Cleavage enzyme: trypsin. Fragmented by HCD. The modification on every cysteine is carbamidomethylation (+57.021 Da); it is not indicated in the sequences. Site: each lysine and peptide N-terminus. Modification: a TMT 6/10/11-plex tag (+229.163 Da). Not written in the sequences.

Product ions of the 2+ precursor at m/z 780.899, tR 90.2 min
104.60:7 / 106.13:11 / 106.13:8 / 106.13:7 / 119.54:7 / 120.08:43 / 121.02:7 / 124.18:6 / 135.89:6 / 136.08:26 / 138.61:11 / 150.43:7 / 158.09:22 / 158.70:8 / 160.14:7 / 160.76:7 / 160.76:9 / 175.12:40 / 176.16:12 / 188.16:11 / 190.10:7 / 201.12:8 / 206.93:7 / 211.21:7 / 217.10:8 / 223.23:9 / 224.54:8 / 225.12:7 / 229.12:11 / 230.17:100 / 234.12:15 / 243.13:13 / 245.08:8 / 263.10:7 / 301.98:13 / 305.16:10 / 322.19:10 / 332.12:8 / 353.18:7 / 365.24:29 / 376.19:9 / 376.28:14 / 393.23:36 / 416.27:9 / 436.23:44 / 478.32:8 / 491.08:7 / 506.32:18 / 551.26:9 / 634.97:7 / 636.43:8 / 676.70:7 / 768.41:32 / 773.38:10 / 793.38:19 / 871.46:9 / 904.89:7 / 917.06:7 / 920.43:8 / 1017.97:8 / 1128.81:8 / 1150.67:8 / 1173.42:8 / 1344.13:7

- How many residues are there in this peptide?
  The peptide is 10 residues long.

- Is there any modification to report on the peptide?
  No.

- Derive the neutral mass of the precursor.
  Computed: 1559.783 Da. Method: (m/z − 1.00728) × 2.

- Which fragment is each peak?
  120.08 immonium F | 136.08 immonium Y | 158.09 y1-NH3 | 175.12 y1 | 201.12 DI-CO internal | 225.12 IE-H2O internal | 229.12 DI internal | 230.17 tag ion | 243.13 IE internal | 245.08 ED internal | 263.10 FD internal | 305.16 y2-NH3 | 322.19 y2 | 365.24 a1 | 376.19 IFD internal | 393.23 b1 | 436.23 y3 | 478.32 a2 | 506.32 b2 | 551.26 y4 | 768.41 b4 | 793.38 y6

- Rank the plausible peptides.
  YIFDIEDNFR
Probability: 99%

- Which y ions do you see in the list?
  y1, y2, y3, y4 and y6.

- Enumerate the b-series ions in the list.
  b1, b2 and b4.

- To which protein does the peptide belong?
  FI01028p (anon-WO0118547.731, Q9VVS3), residues 9 to 18.

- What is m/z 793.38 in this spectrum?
  m/z 793.38 is labelled y6, which refers to the last 6 residues (IEDNFR), charge 1+.